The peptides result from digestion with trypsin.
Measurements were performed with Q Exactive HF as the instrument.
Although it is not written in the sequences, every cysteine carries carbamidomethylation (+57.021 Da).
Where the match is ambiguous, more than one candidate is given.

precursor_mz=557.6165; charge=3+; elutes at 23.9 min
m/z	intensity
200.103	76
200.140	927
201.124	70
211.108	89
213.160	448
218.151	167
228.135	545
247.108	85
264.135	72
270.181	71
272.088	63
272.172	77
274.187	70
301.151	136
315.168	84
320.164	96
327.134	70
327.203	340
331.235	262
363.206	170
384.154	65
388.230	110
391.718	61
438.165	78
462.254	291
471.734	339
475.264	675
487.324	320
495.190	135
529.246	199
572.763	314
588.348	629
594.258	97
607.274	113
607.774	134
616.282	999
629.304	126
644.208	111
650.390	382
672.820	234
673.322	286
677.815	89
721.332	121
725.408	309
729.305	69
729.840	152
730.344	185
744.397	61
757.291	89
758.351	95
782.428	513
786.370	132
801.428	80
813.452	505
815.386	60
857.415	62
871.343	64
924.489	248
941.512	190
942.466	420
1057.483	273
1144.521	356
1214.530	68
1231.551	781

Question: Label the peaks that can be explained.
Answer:
ion	m/z
y2+	274.19
y3+	388.23
y4+	475.26
y5+	588.35
y6+	725.41
y6++	363.21
y7+	782.43
y7++	391.72
y8+	942.47
y8++	471.73
y9+	1057.48
y9++	529.25
y10+	1144.52
y10++	572.76
y11+	1231.55
y11++	616.28
y12++	672.82
y13++	729.84
b2+	213.16
b3+	327.20
y11-NH3+	1214.53
y11-H2O++	607.27
y13-NH3++	721.33
int(LN-CO)	200.14
int(IS)	201.12
int(LN)	228.14
int(SNV)	301.15
int(NIS)	315.17
y11-H2O++ isotope	607.77
y12++ isotope	673.32
y13++ isotope	730.34

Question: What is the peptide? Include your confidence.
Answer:
  VLNISSDCGHLSNVR (0.99)

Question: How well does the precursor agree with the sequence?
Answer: Calculated m/z: 557.6141; error: +4.2 ppm.

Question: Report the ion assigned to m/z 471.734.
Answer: The signal at m/z 471.734 is annotated y8++: the last 8 residues (CGHLSNVR), charge 2+.